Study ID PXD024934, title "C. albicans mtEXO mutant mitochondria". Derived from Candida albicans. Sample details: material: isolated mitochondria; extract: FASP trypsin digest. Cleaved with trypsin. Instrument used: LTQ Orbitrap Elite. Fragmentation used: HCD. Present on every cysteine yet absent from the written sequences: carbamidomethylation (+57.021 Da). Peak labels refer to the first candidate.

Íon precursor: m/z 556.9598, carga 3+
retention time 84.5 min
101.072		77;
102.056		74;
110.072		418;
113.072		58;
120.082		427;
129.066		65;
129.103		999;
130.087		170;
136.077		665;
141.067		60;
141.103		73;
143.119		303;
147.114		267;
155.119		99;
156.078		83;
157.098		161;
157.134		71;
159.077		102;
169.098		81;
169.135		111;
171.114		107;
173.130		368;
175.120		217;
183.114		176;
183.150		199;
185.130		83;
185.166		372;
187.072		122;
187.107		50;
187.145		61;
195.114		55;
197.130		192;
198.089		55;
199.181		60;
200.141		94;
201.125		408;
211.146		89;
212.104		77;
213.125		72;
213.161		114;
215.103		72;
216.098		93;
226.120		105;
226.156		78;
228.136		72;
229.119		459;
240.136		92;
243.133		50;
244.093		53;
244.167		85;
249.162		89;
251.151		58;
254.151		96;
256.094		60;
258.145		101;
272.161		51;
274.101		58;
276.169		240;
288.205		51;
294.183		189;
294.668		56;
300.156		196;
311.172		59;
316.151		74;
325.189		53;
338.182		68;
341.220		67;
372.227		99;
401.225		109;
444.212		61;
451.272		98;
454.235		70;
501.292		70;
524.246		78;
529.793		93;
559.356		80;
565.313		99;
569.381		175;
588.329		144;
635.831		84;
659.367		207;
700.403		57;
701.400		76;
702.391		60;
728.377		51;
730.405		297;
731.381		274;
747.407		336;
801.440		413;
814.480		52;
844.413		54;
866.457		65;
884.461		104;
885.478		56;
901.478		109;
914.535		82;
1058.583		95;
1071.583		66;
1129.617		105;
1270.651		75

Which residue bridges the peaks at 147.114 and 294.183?
A difference of 147.069 is observed; it matches phenylalanine (F), residue mass 147.068.

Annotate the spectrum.
m/z 147.114: y1+ +K
m/z 294.183: y2+ +F
m/z 747.407: y6+
m/z 884.461: y7+ +H
m/z 1270.651: y11+
m/z 635.831: y11++
m/z 229.119: b2+ +ID
m/z 300.156: b3+ +A
m/z 129.103: y1-H2O+
m/z 130.087: y1-NH3+
m/z 866.457: y7-H2O+
m/z 201.125: a2+
m/z 272.161: a3+
m/z 228.136: internal AVG
m/z 240.136: internal VGT-H2O
m/z 258.145: internal VGT
m/z 325.189: internal PNI
m/z 454.235: internal PNIE
m/z 102.056: imm E
m/z 110.072: imm H
m/z 120.082: imm F

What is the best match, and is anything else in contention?
IDAVGTDIHPNIEFK
Estimated confidence: 99%

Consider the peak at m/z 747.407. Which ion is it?
The signal at m/z 747.407 is annotated y6+: the last 6 residues (PNIEFK), charge 1+.

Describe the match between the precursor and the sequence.
The deviation from the calculated m/z of 556.9579 is +3.4 ppm.